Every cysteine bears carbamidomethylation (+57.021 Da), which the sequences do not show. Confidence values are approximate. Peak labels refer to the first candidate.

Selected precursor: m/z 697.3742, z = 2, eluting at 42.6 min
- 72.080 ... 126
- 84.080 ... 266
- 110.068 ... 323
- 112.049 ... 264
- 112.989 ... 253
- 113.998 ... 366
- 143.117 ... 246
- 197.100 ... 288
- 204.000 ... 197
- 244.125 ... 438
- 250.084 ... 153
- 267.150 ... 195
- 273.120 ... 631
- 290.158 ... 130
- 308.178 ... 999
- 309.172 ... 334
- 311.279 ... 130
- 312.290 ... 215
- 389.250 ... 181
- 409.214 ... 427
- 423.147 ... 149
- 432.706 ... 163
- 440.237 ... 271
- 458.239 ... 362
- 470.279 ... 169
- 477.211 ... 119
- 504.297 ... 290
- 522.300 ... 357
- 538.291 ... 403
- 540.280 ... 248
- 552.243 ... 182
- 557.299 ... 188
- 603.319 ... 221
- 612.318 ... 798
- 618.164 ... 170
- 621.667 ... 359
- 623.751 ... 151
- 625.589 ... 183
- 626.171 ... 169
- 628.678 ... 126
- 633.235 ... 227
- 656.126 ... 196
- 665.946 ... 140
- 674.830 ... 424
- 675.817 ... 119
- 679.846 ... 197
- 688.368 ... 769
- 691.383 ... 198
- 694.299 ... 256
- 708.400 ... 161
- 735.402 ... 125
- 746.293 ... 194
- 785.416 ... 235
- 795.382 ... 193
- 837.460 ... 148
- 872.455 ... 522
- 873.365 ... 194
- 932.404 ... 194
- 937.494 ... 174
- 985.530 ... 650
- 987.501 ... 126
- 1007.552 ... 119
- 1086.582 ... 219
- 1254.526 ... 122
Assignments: 72.080 immonium V, 110.068 immonium H, 143.117 a2, 273.120 y2-NH3, 290.158 b3-H2O, 308.178 b3, 409.214 b4, 458.239 y4, 504.297 b5-H2O, 522.300 b5, 540.280 y5-NH3, 557.299 y5, 603.319 y11-H2O^2, 612.318 y11^2, 688.368 parent-H2O^2, 708.400 b7, 785.416 y7, 837.460 b8, 872.455 y8, 985.530 y9, 1007.552 b10, 1086.582 y10
Sequences that fit:
1) AVHTLSVEVAPDR 0.99
Modified residues: none
Calculated monoisotopic mass: 1392.7361 Da

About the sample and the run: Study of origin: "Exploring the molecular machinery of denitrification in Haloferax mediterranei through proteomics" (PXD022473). The sample originates from Haloferax mediterranei ATCC 33500. Recorded for this sample: strain: R-4 (ATCC 33500); material: membrane fraction (detergent micelles); genotype: wild type; treatment: anaerobic with 50 mM nitrate (denitrifying); time: 6 days anaerobic incubation; medium: 20% salt water with 0.5% yeast extract; extract: Triton X-100 solubilised membrane proteins; method: reversed-phase peptide LC, positive ESI QTOF, Auto MS/MS. enzyme=trypsin. Fragmentation: CID.